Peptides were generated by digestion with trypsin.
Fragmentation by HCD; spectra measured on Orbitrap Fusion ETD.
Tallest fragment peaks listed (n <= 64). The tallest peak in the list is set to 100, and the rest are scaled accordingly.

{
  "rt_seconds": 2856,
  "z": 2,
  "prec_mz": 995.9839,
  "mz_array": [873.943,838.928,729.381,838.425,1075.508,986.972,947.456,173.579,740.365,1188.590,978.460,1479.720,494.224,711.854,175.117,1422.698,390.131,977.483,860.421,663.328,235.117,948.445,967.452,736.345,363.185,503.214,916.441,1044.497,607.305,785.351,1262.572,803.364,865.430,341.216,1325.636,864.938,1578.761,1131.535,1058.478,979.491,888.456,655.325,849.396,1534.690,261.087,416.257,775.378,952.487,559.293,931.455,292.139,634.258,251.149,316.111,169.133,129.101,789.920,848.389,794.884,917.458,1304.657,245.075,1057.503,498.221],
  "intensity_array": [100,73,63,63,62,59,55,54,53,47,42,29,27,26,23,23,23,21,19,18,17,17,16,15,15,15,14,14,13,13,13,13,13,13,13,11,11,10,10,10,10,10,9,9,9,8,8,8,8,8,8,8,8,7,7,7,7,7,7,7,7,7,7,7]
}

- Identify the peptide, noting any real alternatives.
  - EDAPVGPHLQSMPSEQIR (confident)

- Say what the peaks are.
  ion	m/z
y1	175.117
internal PH	235.117
b2	245.075
internal HL	251.149
internal GPH	292.139
b3	316.111
y3	416.257
b5-18	494.224
y11^2	663.328
y12^2	711.854
y6	729.381
y13^2	740.365
b8-18	785.351
b8	803.364
y15^2	838.425
y15^2 13C	838.928
y7	860.421
y16-18^2	864.938
y16-17^2	865.430
y16^2	873.943
b9	916.441
y17^2	931.455
y8	947.456
parent-18^2	986.972
b10	1044.497
y9-18	1057.503
y9-17	1058.478
y9	1075.508
b11	1131.535
y10	1188.590
b12	1262.572
y12	1422.698
y13	1479.720

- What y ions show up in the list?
  y1, y3, y6, y7, y8, y9, y10, y11, y12, y13, y15, y16 and y17.

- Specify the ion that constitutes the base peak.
  m/z 873.943 is y16^2: the last 16 residues (APVGPHLQSMPSEQIR), charge 2+.

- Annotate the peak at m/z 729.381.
  m/z 729.381: y6, the last 6 residues (PSEQIR), charge 1+.

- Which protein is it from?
  Eukaryotic translation initiation factor 3 subunit A (Eif3a, P23116), residues 503 to 520.